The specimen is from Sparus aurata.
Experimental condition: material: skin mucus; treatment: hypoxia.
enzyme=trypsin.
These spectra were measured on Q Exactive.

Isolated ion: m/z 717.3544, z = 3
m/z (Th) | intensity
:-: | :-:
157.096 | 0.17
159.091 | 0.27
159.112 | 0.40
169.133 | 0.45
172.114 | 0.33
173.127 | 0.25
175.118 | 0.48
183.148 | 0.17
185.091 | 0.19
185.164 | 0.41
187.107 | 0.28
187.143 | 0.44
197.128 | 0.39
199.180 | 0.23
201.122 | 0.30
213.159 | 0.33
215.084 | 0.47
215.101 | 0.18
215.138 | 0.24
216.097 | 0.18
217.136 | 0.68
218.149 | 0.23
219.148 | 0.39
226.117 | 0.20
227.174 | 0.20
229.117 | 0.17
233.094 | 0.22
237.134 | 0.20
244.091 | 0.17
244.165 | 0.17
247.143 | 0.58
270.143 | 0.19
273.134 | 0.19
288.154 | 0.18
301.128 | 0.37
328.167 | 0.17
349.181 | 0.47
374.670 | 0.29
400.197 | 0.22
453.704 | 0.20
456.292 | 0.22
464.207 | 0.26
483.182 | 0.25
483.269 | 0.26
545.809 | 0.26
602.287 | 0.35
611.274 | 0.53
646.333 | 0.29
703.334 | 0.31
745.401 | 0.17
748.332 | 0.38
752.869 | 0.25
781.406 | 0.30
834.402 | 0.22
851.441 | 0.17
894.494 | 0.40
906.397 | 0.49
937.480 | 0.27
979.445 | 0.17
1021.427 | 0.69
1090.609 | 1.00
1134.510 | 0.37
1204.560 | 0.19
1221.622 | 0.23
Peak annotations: y_1 (175.12); y_3 (349.18); y_4 (464.21); y_5 (611.27); y_6 (748.33); y_6++ (374.67); y_8 (906.40); y_8++ (453.70); y_9 (1021.43); y_10 (1134.51); y_13++ (703.33); y_14++ (752.87); y_15++ (834.40); y_16+++ (602.29); b_2 (247.14); b_4 (483.27); b_5 (646.33); b_6 (745.40); a_2 (219.15); internal VHY (400.20)
Top hit: VFVHYVGTLLDGTHFDSSR
Confidence in the match: 90%
Molecular formula: C98H144N26O29; Mass error: -8.3 ppm; Bond coverage: 13 of 18; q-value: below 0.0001; Source protein: peptidylprolyl isomerase (FKBP4, A0A671VNT5); Residues: 49-67; Organism: Sparus aurata; Neutral mass: 2149.041 Da; Order not shown by the fragments: V1-F2, G7-L9, G12-T13